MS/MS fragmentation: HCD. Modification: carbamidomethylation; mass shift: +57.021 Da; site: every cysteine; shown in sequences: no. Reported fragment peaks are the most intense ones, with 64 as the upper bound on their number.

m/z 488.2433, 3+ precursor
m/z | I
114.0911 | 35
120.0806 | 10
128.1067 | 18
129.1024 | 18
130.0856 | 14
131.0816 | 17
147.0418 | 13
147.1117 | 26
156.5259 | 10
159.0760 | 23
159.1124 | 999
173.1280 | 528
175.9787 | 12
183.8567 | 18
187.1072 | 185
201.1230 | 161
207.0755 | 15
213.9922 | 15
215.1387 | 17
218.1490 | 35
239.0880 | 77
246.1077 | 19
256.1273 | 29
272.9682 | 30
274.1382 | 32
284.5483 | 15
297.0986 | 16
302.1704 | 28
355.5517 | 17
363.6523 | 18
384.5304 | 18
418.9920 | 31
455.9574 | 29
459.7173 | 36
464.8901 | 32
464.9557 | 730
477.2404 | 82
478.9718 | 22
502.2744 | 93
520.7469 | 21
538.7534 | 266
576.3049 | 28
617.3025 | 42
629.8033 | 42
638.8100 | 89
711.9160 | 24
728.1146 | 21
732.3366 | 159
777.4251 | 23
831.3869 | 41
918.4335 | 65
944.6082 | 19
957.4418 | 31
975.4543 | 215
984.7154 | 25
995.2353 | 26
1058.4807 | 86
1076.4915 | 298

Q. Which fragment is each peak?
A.
| m/z | ion |
|---|---|
| 159.1124 | a2 |
| 1076.4915 | y10 |
| 538.7534 | y10++ |
| 975.4543 | y9 |
| 187.1072 | b2 |
| 201.1230 | y2-NH3 |
| 732.3366 | y6 |
| 502.2744 | y4 |
| 638.8100 | y12++ |
| 1058.4807 | y10-H2O |
| 918.4335 | y8 |
| 617.3025 | y5 |
| 629.8033 | y12-H2O++ |
| 831.3869 | y7 |
| 459.7173 | y8++ |
| 218.1490 | y2 |
| 274.1382 | b3 |
| 957.4418 | y9-H2O |
| 256.1273 | b3-H2O |
| 302.1704 | internal-SIT |
| 147.1117 | y1 |
| 159.0760 | internal-TG |
| 246.1077 | internal-TGS |
| 129.1024 | y1-H2O |
| 131.0816 | internal-TG-CO |
| 215.1387 | internal-IT |
| 130.0856 | y1-NH3 |
| 120.0806 | imm(F) |

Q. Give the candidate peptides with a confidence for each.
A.
1. SVSITGSVDDHFAK - very strong, 99%

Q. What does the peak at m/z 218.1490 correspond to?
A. That peak, m/z 218.1490, is y2: the last 2 residues (AK), charge 1+.